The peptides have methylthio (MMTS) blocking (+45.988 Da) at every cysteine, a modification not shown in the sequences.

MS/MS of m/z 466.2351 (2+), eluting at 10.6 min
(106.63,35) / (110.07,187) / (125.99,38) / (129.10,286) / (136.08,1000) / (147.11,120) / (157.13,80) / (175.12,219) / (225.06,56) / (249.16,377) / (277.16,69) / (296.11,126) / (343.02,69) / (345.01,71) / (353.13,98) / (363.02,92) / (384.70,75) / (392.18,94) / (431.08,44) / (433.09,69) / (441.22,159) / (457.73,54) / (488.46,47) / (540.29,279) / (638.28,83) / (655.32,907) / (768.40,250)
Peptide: YLDVHER
ID confidence: 0.99
Elemental formula: C41H62N12O13 | Calculated monoisotopic mass: 930.4559 Da | Explained intensity: 74% | Backbone bonds with an ion: 5 of 6 | Protein match: Mitochondrial import inner membrane translocase subunit (timm10-b, A0AAD8CFU4) | Order not fixed by the main ion series: H5-E6
Identified fragments: 136.08 (Imm-Y), 655.32 (y5), 249.16 (a2), 540.29 (y4), 768.40 (y6), 175.12 (y1), 110.07 (Imm-H), 441.22 (y3), 392.18 (b3), 638.28 (y5-NH3), 384.70 (y6++), 277.16 (b2)

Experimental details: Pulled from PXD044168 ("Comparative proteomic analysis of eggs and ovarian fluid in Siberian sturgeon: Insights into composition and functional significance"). The origin of the sample is Acipenser baerii. Egg proteins extracted in urea/CHAPS lysis buffer; FASP digestion with TCEP/MMTS and trypsin; Evosep One 88 min gradient on C18 AQ column; Orbitrap Exploris 480 data-dependent acquisition, top 40, HCD NCE 30%. The protein sample was treated with trypsin for digestion. Instrument | Orbitrap Exploris 480.